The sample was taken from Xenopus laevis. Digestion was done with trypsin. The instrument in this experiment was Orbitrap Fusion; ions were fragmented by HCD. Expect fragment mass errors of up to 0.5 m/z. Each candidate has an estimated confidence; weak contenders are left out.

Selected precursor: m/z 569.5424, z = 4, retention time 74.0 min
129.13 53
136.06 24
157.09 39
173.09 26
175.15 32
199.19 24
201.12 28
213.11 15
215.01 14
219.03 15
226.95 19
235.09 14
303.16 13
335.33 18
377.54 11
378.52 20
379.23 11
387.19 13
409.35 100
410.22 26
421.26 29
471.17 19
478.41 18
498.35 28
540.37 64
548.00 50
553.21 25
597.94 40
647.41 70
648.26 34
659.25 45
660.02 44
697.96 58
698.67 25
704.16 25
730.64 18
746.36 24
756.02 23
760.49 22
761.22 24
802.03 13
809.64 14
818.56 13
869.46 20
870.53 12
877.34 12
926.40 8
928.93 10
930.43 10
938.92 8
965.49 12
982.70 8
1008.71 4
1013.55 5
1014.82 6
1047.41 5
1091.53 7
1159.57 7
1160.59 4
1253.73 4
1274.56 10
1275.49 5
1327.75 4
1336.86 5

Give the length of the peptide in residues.
Peptide length = 19 residues.

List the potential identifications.
SPDQRGDLIVDFDIRFPER (firm)

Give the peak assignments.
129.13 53 ?
136.06 24 ?
157.09 39 a2 or y1-H2O
173.09 26 ?
175.15 32 y1
199.19 24 ?
201.12 28 y3++
213.11 15 ?
215.01 14 ?
219.03 15 ?
226.95 19 ?
235.09 14 ?
303.16 13 ?
335.33 18 ?
377.54 11 ?
378.52 20 b7++
379.23 11 ?
387.19 13 ?
409.35 100 y6++
410.22 26 ?
421.26 29 ?
471.17 19 ?
478.41 18 ?
498.35 28 ?
540.37 64 y8++
548.00 50 y4
553.21 25 ?
597.94 40 y9++
647.41 70 y10++
648.26 34 ?
659.25 45 y16+++
660.02 44 ?
697.96 58 y17+++
698.67 25 ?
704.16 25 y5
730.64 18 ?
746.36 24 ?
756.02 23 b7
760.49 22 y12++
761.22 24 ?
802.03 13 ?
809.64 14 ?
818.56 13 ?
869.46 20 ?
870.53 12 ?
877.34 12 ?
926.40 8 ?
928.93 10 b16-H2O++
930.43 10 ?
938.92 8 ?
965.49 12 ?
982.70 8 ?
1008.71 4 ?
1013.55 5 ?
1014.82 6 ?
1047.41 5 ?
1091.53 7 ?
1159.57 7 ?
1160.59 4 ?
1253.73 4 ?
1274.56 10 ?
1275.49 5 ?
1327.75 4 ?
1336.86 5 ?

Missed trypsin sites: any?
Missed cleavage count: 2; located after R5 and R15.

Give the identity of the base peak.
At m/z 409.35: y6++, corresponding to the last 6 residues (IRFPER), charge 2+.

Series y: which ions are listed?
y1, y3, y4, y5, y6, y8, y9, y10, y12, y16 and y17.

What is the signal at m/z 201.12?
m/z 201.12 is y3++: the last 3 residues (PER), charge 2+.